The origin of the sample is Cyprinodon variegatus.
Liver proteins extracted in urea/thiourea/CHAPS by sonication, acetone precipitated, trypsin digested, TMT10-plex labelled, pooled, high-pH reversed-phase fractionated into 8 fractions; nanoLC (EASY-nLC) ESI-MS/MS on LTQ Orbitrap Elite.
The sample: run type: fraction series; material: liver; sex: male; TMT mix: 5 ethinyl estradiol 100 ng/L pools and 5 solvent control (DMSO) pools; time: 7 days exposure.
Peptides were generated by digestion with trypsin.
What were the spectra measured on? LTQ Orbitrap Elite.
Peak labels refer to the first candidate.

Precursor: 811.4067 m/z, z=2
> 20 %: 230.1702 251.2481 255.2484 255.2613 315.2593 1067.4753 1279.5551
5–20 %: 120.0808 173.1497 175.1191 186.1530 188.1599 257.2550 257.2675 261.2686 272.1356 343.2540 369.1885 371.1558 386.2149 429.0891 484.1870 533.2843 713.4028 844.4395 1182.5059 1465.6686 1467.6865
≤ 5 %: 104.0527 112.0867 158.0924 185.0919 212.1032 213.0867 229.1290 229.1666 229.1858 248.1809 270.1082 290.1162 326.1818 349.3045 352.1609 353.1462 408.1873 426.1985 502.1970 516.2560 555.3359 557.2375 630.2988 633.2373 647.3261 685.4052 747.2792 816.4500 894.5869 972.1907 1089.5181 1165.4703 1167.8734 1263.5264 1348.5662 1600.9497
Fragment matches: imm M 104.0527, imm R-NH3 112.0867, imm F 120.0808, y1-NH3 158.0924, y1 175.1191, cleaved tag 230.1702, int. PDG 270.1082, y2-NH3 272.1356, int. GTM 290.1162, a1 315.2593, b1 343.2540, y3-NH3 369.1885, int. PDGT 371.1558, y3 386.2149, int. PDGTM 502.1970, y4-NH3 516.2560, y4 533.2843, b3 555.3359, y5-NH3 630.2988, int. PDGTMM 633.2373, y5 647.3261, a5 685.4052, b5 713.4028, a6 816.4500, b6 844.4395, y9 1067.4753, b8 1089.5181, y10-NH3 1165.4703, y10 1182.5059, y11 1279.5551
Best match: (+229.16)-LPDGTMMNFPNR, 99%
Mods: a TMT 6/10/11-plex tag on the N-terminus
Formula: C67[13C]4H113N18[15N]O20S2
Calculated monoisotopic mass: 1620.7955 Da
Precursor mass error: +2.0 ppm
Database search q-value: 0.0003
Measured neutral mass: 1620.799 Da
Order not fixed by the main ion series: G4-T5, P10-N11